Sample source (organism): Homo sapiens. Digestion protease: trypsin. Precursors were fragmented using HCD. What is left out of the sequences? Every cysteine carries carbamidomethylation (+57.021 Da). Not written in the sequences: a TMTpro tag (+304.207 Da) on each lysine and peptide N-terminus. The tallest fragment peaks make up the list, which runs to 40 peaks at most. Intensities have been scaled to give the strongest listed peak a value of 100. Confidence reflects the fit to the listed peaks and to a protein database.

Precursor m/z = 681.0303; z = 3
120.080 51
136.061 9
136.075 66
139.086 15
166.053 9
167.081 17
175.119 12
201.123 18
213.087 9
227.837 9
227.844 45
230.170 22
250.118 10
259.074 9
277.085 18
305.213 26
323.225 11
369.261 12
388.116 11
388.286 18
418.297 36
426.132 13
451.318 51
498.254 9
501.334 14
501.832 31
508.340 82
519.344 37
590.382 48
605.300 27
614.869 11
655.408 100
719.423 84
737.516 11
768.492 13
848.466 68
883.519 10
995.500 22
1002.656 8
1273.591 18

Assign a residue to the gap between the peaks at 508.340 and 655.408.
The spacing of 147.068 matches phenylalanine (F), whose residue mass is 147.068.

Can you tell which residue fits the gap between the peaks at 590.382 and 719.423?
Difference 129.041, in line with glutamate (E) (residue mass 129.043).

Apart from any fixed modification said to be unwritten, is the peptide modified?
Yes, the following: oxidation on M6.

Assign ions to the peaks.
- y1 +K, 451.318
- y2 +G, 508.340
- y3 +F, 655.408
- y4 +I, 768.492
- y5 +D, 883.519
- b1 +I, 418.297
- b2 +T, 519.344
- b3 +A, 590.382
- b4 +E, 719.423
- b5 +E, 848.466
- b6 +M(ox), 995.500
- b8 +YD, 1273.591
- b2-H2O, 501.334
- internal-EM(ox)-H2O, 259.074
- internal-EM(ox), 277.085
- internal-M(ox)YD, 426.132
- immonium F, 120.080
- immonium Y, 136.075
- intact tag, 305.213

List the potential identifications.
* ITAEEM(ox)YDIFGK	0.99